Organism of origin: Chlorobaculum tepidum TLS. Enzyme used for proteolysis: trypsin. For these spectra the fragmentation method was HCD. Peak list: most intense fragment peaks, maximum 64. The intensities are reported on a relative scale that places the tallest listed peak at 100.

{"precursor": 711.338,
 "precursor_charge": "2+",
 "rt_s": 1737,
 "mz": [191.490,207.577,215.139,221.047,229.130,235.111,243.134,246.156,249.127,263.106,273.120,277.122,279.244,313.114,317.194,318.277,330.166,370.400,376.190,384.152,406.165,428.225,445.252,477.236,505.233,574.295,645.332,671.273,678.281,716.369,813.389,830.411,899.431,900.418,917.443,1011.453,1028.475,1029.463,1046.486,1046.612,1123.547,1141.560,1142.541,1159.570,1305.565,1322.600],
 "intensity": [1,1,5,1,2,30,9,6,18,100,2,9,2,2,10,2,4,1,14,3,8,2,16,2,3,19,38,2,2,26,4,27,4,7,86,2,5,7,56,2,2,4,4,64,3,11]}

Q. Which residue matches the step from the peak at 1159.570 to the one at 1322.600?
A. Gap of 163.030 observed, consistent with residue mass 163.030 for methionine (M) with dioxidation.

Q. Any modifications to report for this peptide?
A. Yes: dioxidation on M2.

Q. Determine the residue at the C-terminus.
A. Arginine, R.

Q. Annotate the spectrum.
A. y2 246.156 | y3 317.194 | y4 445.252 | y5 574.295 | y6 645.332 | y7 716.369 | y8 830.411 | y9 917.443 | y10 1046.486 | y11 1159.570 | y12 1322.600 | b2 263.106 | b3 376.190 | b4 505.233 | y2-NH3 229.130 | y4-NH3 428.225 | y8-NH3 813.389 | y9-H2O 899.431 | y9-NH3 900.418 | y10-H2O 1028.475 | y10-NH3 1029.463 | y11-H2O 1141.560 | y11-NH3 1142.541 | y12-NH3 1305.565 | a2 235.111 | a4 477.236 | int(LE-CO) 215.139 | int(LE) 243.134 | int(M[Dioxidation]L-CO) 249.127 | int(SNA) 273.120 | int(M[Dioxidation]L) 277.122 | int(LES) 330.166 | int(M[Dioxidation]LE) 406.165

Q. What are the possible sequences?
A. VM[Dioxidation]LESNAAEQAAR (prob. 90%)

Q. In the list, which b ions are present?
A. b2, b3 and b4.

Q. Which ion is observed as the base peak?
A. m/z 263.106 corresponds to b2, i.e. the first 2 residues (VM), charge 1+.